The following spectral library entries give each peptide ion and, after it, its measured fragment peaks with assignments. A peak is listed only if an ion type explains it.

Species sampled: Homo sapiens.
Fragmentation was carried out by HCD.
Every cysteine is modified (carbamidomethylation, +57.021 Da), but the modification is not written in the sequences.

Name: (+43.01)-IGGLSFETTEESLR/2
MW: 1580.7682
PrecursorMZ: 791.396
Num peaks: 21
129.10 49 a1
157.10 35 b1
173.13 10 int. LS-CO
175.12 23 y1
201.12 11 int. LS
214.12 42 b2
228.13 20 int. GGL
271.14 100 b3
315.17 12 int. GGLS
375.24 17 y3
384.22 17 b4
453.25 14 b5-H2O
504.28 16 y4
633.32 14 y5
734.37 24 y6
835.42 44 y7
946.45 19 y8-H2O
964.46 44 y8
1111.53 35 y9
1198.56 77 y10
1425.69 28 y13
Confidence in the match: 0.99

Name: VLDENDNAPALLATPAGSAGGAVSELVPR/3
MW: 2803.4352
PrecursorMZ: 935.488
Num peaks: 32
226.12 7 int. PAG
272.17 100 y2
371.24 32 y3
484.33 7 y4
613.37 10 y5
684.37 95 y15(2+)
700.40 26 y6
734.89 21 y16(2+)
799.47 17 y7
854.35 15 b8-NH3
870.51 7 y8
871.38 29 b8
927.53 20 y9
929.49 26 prec-H2O(3+)
958.54 6 y21-H2O(2+)
967.54 10 y21(2+)
984.55 61 y10
1039.47 14 b10
1055.59 17 y11
1135.53 7 b11-NH3
1142.62 13 y12
1152.56 36 b11
1199.65 18 y13
1248.63 6 b12-NH3
1265.64 17 b12
1270.69 6 y14
1336.68 19 b13
1367.73 76 y15
1419.72 11 b14-H2O
1420.71 12 b14-NH3
1437.73 31 b14
1468.78 9 y16
Confidence in the match: 0.99

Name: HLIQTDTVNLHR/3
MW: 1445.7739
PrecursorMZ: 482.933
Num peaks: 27
110.07 26 imm(H)
175.12 31 y1
199.07 4 int. TD-H2O
217.08 6 int. TD
223.16 17 a2
251.15 35 b2
270.16 8 y4(2+)
288.17 6 b5-H2O(2+)
295.15 4 y2-NH3
312.18 24 y2
319.69 5 y5(2+)
346.22 11 b3-H2O
364.24 15 b3
405.21 7 b7(2+)
425.26 23 y3
492.29 17 b4
522.28 10 y4-NH3
539.31 100 y4
575.33 5 b5-H2O
593.35 5 b5
638.38 25 y5
708.37 21 b6
739.42 15 y6
791.40 16 b7-H2O
809.42 13 b7
854.45 8 y7
955.50 10 y8
Confidence in the match: 0.99

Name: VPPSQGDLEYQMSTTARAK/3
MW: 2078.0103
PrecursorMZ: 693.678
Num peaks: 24
101.07 26 imm(Q)
102.06 15 imm(E)
104.05 13 imm(M)
129.10 15 y1-H2O
136.08 100 imm(Y)
155.08 8 int. TA-H2O
169.13 34 a2
173.09 10 int. TA
185.09 9 int. PS
197.13 17 b2
203.10 15 int. TT
292.13 11 int. YQ
445.29 9 y4
485.20 10 int. PSQGD
546.34 16 y5
582.25 19 int. PPSQGD
647.38 19 y6
734.42 57 y7
865.46 45 y8
923.45 9 b9
976.49 8 y9-NH3
993.52 18 y9
1156.58 15 y10
1285.62 8 y11
Confidence in the match: 0.99